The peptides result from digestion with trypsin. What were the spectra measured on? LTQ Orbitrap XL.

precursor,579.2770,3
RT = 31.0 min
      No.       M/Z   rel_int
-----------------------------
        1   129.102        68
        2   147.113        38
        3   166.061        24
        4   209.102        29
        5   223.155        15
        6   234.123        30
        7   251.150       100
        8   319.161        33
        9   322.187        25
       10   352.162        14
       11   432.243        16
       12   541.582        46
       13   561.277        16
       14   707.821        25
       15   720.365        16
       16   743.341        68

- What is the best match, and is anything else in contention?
  LHAHDEANQC(cam)KIGDK, probability 0.99

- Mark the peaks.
  251.150 = b2, 743.341 = y13^2, 129.102 = y1-18, 541.582 = y14^3, 147.113 = y1, 319.161 = y3, 209.102 = internal HA, 322.187 = b3, 707.821 = y12^2, 432.243 = y4, 720.365 = y6, 223.155 = a2, 352.162 = b6^2